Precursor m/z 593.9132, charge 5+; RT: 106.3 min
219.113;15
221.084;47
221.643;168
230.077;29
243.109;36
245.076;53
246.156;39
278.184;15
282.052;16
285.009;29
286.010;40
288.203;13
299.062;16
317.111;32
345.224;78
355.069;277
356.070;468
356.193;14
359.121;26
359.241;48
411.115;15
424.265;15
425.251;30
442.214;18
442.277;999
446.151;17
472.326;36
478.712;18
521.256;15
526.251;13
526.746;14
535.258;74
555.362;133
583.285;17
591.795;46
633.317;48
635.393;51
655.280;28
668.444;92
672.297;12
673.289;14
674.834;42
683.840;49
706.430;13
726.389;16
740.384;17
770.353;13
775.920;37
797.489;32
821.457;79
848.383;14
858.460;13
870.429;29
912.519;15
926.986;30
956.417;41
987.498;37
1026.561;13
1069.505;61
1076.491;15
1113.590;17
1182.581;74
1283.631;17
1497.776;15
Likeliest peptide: AGNDANRQELLTTLQNLSNDELLPVAR
Certainty: 0.99
Runners-up: none found
Molecular formula: C124H209N39O45 | Backbone bonds with an ion: 16 of 26 | Source protein: Phosphoenolpyruvate carboxylase (ppc, Q8X743) | Residues: 47-73 | Protein's organism: Escherichia coli | Neutral mass: 2964.530 Da
Fragment annotation:
221.643 y4(2+)
230.077 internal ND
243.109 b3
245.076 internal DE
246.156 y2
278.184 y5(2+)
317.111 internal SND
345.224 y3
356.193 internal LQN
359.121 internal NDE
424.265 y4-H2O
425.251 y4-NH3
442.277 y4
446.151 internal SNDE
478.712 b9(2+)
526.251 b10-H2O(2+)
526.746 b10-NH3(2+)
535.258 b10(2+)
555.362 y5
583.285 b11-NH3(2+)
591.795 b11(2+)
633.317 b12-H2O(2+)
668.444 y6
683.840 b13-H2O(2+)
726.389 y13-NH3(2+)
740.384 b14-H2O(2+)
797.489 y7
870.429 b16(2+)
912.519 y8
926.986 b17(2+)
956.417 b9
1026.561 y9
1069.505 b10
1113.590 y10
1182.581 b11
1283.631 b12
1497.776 b14
Probable co-eluting peptide: AGGVFTDEAIDAYIALR [z=3] - y2 288.203, y3 359.241, y4 472.326, y7 821.457, b9 848.383, b11 1076.491

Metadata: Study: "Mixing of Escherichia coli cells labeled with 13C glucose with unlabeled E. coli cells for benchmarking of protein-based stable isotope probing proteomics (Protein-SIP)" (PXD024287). The biological material was derived from Escherichia coli. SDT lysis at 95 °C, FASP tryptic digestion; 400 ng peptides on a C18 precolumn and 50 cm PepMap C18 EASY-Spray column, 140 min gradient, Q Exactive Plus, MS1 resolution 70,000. Conditions of this sample: strain: K-12; material: cell pellet; medium: M9 minimal medium with glucose. The proteins underwent trypsin digestion. For these measurements the instrument was Q Exactive Plus and fragmentation was done by HCD.